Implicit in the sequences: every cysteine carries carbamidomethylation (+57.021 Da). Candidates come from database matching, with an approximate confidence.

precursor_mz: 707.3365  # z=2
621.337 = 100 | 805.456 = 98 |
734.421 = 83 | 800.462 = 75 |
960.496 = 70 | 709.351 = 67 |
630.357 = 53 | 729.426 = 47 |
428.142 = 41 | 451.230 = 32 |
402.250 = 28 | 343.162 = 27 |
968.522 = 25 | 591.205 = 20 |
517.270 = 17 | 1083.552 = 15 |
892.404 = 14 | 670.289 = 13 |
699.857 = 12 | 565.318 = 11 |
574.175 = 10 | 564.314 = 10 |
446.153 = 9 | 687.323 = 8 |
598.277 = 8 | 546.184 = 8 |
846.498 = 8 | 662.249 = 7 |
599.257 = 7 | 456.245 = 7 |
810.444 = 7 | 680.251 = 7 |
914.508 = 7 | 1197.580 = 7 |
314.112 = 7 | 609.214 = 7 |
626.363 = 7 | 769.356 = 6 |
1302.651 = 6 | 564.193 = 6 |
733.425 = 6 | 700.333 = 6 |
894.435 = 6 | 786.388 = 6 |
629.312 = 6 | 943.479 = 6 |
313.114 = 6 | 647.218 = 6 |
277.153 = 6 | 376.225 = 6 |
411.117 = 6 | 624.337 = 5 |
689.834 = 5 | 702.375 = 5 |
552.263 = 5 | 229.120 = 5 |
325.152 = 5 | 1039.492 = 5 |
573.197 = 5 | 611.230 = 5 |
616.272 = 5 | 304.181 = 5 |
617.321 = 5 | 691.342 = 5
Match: ESNDYALGLFER
Reliability: 99%
Could also be: none found
Neutral mass: 1412.658 Da
Order not shown by the fragments: E1-S2, F10-R12
Assigned peaks: 313.114 = b3-H2O; 428.142 = b4-H2O; 446.153 = b4; 451.230 = y3; 564.314 = y4; 591.205 = b5-H2O; 609.214 = b5; 621.337 = y5; 662.249 = b6-H2O; 680.251 = b6; 734.421 = y6; 805.456 = y7; 968.522 = y8; 1083.552 = y9; 1197.580 = y10

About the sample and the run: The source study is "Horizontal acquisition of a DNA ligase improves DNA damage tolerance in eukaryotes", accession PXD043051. Sampled organism(s): Adineta vaga. Sample conditions: material: whole animal soluble protein extract. Enzyme used for proteolysis: trypsin. Spectra from timsTOF Pro.